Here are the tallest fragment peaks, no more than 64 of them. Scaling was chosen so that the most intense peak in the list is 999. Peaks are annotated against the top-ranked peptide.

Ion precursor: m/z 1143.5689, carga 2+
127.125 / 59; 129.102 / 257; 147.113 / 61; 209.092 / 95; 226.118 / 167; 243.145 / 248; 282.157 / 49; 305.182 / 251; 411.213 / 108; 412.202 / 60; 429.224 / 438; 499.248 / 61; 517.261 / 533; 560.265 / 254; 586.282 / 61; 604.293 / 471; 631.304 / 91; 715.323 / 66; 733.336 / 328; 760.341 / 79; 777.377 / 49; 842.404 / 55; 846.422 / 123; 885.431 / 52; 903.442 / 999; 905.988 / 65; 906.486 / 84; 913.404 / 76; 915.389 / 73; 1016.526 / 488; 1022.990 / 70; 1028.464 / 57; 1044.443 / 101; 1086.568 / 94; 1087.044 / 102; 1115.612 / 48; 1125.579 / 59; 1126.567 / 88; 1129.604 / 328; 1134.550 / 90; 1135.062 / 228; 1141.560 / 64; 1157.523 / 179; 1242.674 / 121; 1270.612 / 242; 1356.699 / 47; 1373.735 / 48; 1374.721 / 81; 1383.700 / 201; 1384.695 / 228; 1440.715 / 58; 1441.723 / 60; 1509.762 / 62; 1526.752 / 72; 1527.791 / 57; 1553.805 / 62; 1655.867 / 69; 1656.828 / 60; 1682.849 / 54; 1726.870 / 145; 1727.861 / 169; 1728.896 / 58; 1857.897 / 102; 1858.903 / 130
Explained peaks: 147.11 y1, 305.18 y3, 517.26 y5, 604.29 y6, 733.34 y7, 846.42 y8, 903.44 y9, 1016.53 y10, 1129.60 y11, 1373.74 y13, 1726.87 y16, 1857.90 y17, 243.15 b2, 429.22 b3, 560.27 b4, 631.30 b5, 760.34 b6, 913.40 b7, 1044.44 b8, 1157.52 b9, 1270.61 b10, 1383.70 b11, 1440.72 b12, 1553.81 b13, 1682.85 b14, 885.43 b15^2, 129.10 y1-18, 499.25 y5-18, 586.28 y6-18, 715.32 y7-18, 1356.70 y13-17, 1509.76 y14-17, 226.12 b2-17, 411.21 b3-18, 412.20 b3-17, 1134.55 parent-18^2, 1135.06 parent-17^2, 1384.70 b11 M+1, 1441.72 b12 M+1, 1727.86 y16 M+1, 1858.90 y17 M+1
Best match: NKWMAEH[+15.9949]MLLLGIESPDGTK (50%); or NKWMAEHM[+15.9949]LLLGIESPDGTK (50%)
Localization is not certain.
Observed mass: 2285.123 Da

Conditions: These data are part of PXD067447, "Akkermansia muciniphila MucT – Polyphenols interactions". The sample comes from Akkermansia muciniphila ATCC BAA-835. The sample: strain: MucT (ATCC BAA-835); material: cells; medium: basal medium; treatment: vehicle control; time: 12 h. The proteins had been digested by trypsin. Acquired on Orbitrap Exploris 480 with HCD.